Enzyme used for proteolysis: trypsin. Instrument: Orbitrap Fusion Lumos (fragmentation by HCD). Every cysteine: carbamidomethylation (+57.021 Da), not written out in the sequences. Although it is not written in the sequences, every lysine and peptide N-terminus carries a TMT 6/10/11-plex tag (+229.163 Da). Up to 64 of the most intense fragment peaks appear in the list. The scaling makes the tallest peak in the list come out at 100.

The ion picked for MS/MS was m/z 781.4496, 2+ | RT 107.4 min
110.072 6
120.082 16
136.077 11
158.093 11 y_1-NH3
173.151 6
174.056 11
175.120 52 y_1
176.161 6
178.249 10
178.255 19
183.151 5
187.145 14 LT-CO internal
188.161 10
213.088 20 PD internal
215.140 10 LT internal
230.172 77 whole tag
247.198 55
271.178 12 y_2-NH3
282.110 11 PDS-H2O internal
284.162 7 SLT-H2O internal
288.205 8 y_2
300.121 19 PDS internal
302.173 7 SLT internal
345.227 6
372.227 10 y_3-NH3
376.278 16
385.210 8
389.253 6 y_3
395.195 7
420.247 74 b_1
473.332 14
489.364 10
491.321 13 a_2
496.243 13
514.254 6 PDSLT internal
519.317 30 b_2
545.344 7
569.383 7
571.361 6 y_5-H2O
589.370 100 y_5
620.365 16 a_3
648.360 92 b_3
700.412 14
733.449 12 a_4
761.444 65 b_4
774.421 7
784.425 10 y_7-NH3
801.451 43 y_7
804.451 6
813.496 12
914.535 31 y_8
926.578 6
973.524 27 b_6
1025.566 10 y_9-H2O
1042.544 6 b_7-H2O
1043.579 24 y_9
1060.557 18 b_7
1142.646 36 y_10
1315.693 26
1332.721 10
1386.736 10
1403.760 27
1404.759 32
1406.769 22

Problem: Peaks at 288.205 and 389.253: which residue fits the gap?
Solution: gap=101.048; residue=threonine (T); residue mass=101.048

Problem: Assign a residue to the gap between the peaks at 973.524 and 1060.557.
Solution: Gap of 87.033 observed, consistent with residue mass 87.032 for serine (S).

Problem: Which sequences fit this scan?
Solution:
#1 W[Trp->Kynurenin]VEIPDSLTLR (prob. 0.90)